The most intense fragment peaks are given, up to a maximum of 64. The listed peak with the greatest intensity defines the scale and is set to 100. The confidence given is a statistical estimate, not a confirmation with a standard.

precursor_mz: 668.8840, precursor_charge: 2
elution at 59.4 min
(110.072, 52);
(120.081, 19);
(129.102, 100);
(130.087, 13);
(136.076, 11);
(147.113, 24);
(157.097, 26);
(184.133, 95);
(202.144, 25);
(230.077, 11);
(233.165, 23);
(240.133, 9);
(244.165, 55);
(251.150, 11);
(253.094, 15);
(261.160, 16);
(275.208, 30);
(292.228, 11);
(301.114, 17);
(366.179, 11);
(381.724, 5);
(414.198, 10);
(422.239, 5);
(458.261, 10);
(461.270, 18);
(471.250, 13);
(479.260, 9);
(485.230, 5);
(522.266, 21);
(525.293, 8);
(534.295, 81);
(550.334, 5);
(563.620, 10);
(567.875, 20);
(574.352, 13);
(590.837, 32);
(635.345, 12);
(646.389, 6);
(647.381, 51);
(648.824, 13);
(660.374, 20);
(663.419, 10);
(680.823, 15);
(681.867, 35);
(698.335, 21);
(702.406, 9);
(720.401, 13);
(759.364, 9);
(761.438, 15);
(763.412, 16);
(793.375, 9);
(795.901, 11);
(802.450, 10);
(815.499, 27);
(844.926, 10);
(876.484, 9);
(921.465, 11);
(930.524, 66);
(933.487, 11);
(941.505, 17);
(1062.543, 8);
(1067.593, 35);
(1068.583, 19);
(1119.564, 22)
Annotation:
147.113 y1 +K
275.208 y2 +K
461.270 y4 +GE
574.352 y5 +I
702.406 y6 +Q
815.499 y7 +L
930.524 y8 +D
1067.593 y9 +H
534.295 y9++
590.837 y10++ +L
157.097 b1 +(+43.01)-L
522.266 b4 +LHD
635.345 b5 +L
763.412 b6 +Q
876.484 b7 +I
1062.543 b9 +GE
130.087 y1-NH3
525.293 y9-H2O++
458.261 b8-H2O++
129.102 a1
660.374 precursor-NH3++
251.150 internal LH
253.094 internal HD
366.179 internal LHD
479.260 internal LHDL
110.072 imm. H
Match: (+43.01)-LLHDLQIGEKK
Probability correct: 99%
Modified residues: carbamylation on the N-terminus
Molecular formula: C59H101N17O18
Calculated monoisotopic mass: 1335.7510 Da
Matched intensity: 50%
From protein: RNA-binding protein 25 (RBM25, P49756)
Protein positions: 146-156
Precursor neutral mass: 1335.753 Da
Order not fixed by the main ion series: G8-E9

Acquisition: The specimen is from Homo sapiens. Conditions of this sample: strain: U2OS; treatment: untreated; time: 0 h; extract: His10-SUMO-2 conjugate purification (denaturing). The proteins were cleaved with trypsin. The experiment used HCD for fragmentation.